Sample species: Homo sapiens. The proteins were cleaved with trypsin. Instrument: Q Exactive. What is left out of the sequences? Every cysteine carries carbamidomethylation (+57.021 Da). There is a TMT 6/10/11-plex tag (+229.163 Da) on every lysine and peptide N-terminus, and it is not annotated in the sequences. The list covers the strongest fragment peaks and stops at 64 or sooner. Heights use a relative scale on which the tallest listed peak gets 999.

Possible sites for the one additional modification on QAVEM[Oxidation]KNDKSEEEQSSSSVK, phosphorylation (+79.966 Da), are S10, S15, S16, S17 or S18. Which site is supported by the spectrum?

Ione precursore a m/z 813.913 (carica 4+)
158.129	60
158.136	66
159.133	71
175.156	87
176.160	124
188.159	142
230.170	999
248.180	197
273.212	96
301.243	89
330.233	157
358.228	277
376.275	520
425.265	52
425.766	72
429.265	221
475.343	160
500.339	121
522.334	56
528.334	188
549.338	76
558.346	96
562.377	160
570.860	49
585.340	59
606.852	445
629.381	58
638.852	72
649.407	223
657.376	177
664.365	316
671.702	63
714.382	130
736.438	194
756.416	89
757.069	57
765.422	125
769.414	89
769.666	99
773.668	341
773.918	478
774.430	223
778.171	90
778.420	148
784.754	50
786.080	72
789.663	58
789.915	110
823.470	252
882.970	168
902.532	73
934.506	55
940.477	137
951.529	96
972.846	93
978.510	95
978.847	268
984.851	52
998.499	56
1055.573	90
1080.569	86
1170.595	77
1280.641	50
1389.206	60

The location is S10: QAVEM[Oxidation]KNDKS[Phospho]EEEQSSSSVK. Putting the modification on S10 matches y6+ at 823.470, y7+ at 951.529 and y8+ at 1080.569; putting it on S15 does not. What is seen for y5+ at 736.438, y6+ at 823.470 and y7+ at 951.529 fits S10 and does not fit S16. The ion evidence from y4+ at 649.407, y5+ at 736.438 and y6+ at 823.470 matches a modified S10 and not a modification on S17.

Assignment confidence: fairly high
Fragment annotation: 376.28 y1+, 475.34 y2+, 562.38 y3+, 649.41 y4+, 736.44 y5+, 823.47 y6+, 951.53 y7+, 1080.57 y8+, 358.23 b1+, 429.27 b2+, 528.33 b3+, 657.38 b4+, 934.51 y7-NH3+, 882.97 y12-H3PO4++, 940.48 y13-H3PO4++, 330.23 a1+, 500.34 a3+, 629.38 a4+, 230.17 intact tag